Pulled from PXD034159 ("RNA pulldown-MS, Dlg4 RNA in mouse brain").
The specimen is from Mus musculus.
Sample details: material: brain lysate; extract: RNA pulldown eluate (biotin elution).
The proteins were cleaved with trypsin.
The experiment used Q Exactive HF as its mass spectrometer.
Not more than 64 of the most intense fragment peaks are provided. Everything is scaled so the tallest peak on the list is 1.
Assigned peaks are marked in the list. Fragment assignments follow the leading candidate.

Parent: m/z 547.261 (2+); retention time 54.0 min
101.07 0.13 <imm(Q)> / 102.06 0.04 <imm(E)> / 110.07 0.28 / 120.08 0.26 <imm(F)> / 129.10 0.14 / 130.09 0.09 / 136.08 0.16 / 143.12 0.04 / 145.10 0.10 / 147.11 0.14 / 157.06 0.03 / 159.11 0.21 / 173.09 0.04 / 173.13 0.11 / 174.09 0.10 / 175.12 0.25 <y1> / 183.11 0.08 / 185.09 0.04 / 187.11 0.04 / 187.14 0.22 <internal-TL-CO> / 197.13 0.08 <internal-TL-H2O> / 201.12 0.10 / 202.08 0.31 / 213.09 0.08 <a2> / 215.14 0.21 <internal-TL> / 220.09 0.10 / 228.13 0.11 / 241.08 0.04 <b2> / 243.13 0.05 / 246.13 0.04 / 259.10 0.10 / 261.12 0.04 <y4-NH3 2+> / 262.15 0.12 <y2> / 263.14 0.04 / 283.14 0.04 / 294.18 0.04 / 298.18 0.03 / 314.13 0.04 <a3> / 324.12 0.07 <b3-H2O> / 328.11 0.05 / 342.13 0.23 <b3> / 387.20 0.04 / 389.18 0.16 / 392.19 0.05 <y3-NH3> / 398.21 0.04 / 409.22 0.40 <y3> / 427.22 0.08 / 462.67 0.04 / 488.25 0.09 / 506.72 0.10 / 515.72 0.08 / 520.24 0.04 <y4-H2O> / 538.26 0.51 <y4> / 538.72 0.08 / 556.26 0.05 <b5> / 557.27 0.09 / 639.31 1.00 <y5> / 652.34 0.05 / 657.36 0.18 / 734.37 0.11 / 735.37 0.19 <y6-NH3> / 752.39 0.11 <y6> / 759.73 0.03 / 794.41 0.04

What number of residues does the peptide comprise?
The peptide has 9 residues.

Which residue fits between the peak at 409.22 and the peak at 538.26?
The observed gap, 129.04, agrees with the residue mass of glutamate (E), 129.04.

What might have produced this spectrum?
1. [Gln->pyro-Glu]-QETLTEFSR	high, 99%

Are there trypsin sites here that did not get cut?
There are none.